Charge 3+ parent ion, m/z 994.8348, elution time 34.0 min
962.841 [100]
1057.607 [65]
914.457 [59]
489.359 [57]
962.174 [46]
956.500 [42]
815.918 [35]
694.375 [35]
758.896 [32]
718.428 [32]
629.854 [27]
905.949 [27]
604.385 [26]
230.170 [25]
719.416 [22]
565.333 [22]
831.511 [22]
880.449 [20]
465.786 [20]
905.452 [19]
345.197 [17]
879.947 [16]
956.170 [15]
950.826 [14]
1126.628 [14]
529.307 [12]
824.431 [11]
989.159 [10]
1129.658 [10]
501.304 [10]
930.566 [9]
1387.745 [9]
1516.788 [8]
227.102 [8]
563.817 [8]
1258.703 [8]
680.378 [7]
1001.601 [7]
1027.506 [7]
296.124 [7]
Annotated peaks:
489.36 y2 +K[TMT6plex]L
604.39 y3 +D
718.43 y4 +N
831.51 y5 +L
1057.61 y7 +PE
529.31 y7^2
345.20 b1 +[TMT6plex]-D
930.57 b4 +K[TMT6plex]VE
465.79 b4^2
1001.60 b5 +A
501.30 b5^2
1129.66 b6 +Q
565.33 b6^2
1258.70 b7 +E
629.85 b7^2
1387.75 b8 +E
694.38 b8^2
1516.79 b9 +E
758.90 b9^2
815.92 b10^2 +N
879.95 b11^2 +Q
1126.63 y8-H3PO4
563.82 y8-H3PO4^2
914.46 b12-H3PO4^2
1027.51 b14-H3PO4^2
962.17 p-H3PO4^3
989.16 p-NH3^3
227.10 int PE
230.17 whole tag
880.45 b11^2+i
Candidates:
  [TMT6plex]-DK[TMT6plex]VEAQEEENQS[Phospho]PELNDK[TMT6plex]L - 0.99
PTMs: a TMT 6/10/11-plex tag on the N-terminus, a TMT 6/10/11-plex tag on K2, phosphorylation on S12 and a TMT 6/10/11-plex tag on K18 | Molecular formula: C115[13C]12H208N28[15N]3O48P | Precursor error: -0.5 ppm | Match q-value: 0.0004 | From protein: Glycoprotein-N-acetylgalactosamine 3-beta-galactosyltransferase 1-B (c1galt1lb, Q7SYI5) | Residues: 356-374 | Precursor neutral mass: 2981.483 Da | Order taken from the database: K2-E4, P13-E14, K18-L19

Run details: Origin (species): Danio rerio. The study asks how loss of the fatty acid elongase elovl6 rewires lipid and glucose metabolism in zebrafish liver. Livers of wild-type and elovl6 knockout fish (three fish pooled per sample, three samples per genotype) were analysed by transcriptomics, TMT proteomics and TMT phosphoproteomics. These runs are high-pH fractions of one TMT-labelled, phosphopeptide-enriched pool holding both genotypes. Conditions of this sample: material: liver; extract: IMAC phosphopeptide enrichment; tmt mix: wild type and elovl6 knockout livers. The digest was prepared with trypsin. Instrument = Q Exactive Plus; fragmentation = HCD.